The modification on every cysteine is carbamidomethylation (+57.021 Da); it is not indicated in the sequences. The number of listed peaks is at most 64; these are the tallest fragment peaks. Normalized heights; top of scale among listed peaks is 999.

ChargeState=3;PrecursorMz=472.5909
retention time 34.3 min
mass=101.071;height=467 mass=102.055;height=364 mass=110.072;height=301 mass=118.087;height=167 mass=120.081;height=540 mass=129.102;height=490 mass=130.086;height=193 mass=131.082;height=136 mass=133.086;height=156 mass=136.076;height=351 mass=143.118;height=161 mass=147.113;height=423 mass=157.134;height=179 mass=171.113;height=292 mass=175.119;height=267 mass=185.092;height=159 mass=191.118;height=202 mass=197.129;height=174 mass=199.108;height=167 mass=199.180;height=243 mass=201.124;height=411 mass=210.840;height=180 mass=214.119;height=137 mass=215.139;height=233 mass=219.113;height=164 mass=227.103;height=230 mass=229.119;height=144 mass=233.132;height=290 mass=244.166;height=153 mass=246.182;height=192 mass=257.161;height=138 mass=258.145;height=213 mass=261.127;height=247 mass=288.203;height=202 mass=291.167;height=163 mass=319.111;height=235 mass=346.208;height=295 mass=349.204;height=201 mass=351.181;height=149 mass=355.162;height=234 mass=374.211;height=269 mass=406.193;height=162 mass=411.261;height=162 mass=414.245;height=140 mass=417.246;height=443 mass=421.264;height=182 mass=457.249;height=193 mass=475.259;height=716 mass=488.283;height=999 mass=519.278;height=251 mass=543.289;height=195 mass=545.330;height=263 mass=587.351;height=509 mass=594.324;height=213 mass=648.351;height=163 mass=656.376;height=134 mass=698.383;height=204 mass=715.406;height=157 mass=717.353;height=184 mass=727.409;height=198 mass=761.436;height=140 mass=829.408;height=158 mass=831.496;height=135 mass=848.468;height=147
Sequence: M[Oxidation]ILTPEQVAAAQK - confident
PTMs: oxidation on M1 | Theoretical neutral mass: 1414.7490 Da | Precursor error: +1.3 ppm | Share of listed intensity explained: 47% | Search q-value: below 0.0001 | From protein: Phasin (phaP1, Q0KBV4) | Taxon: Cupriavidus necator | Neutral mass: 1414.751 Da | Residues whose order the peaks leave open: M1-I2, P5-E6, A11-Q12
Annotation:
147.113,y1+
346.208,y3+
417.246,y4+
488.283,y5+
587.351,y6+
715.406,y7+
261.127,b2+
374.211,b3+
475.259,b4+
829.408,b7+
129.102,y1-H2O+
130.086,y1-NH3+
257.161,y2-H2O+
258.145,y2-NH3+
698.383,y7-NH3+
197.129,b2-CH4SO+
411.261,b4-CH4SO+
457.249,b4-H2O+
233.132,a2+
214.119,int(AAA)
355.162,int(PEQ)
101.071,imm(Q)
102.055,imm(E)

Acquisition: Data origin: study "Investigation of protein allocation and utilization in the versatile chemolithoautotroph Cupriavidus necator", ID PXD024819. Taxon: Cupriavidus necator H16. Sample conditions: strain: H16 (DSM 428); genome: GCA_000009285.2; material: whole cells; setting: chemostat steady state; medium: minimal medium, ammonium limitation (fructose carbon source); dilution rate: 0.25 per hour. Proteins were digested with trypsin. Precursors were fragmented using HCD; instrument: Q Exactive HF.